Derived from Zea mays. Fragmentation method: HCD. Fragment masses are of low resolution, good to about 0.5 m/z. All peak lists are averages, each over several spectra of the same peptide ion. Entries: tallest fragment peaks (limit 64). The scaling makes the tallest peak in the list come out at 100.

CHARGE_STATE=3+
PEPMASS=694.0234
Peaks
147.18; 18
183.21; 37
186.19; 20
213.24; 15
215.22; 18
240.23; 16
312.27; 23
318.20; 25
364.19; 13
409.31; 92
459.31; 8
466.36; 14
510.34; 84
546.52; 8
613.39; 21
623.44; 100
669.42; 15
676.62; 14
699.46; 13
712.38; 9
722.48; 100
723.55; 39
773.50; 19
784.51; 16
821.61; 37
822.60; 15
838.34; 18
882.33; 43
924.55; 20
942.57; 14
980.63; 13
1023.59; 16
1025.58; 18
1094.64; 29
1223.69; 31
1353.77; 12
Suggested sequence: SETPISLEEN[Deamidated]GTVVLTPHR - confident, 99%
Chemical formula: C89H146N24O33
Cleavages seen: 9 of 18
Order not fixed by the main ion series: S1-T3, P4-E8, N10-T12, H18-R19
Ion assignments: y2 312.27; b3 318.20; y3 409.31; y4 510.34; y5 623.44; y6 722.48; y6 isotope 723.55; y7 821.61; y7 isotope 822.60; y16++ 882.33; y10 1094.64; y11 1223.69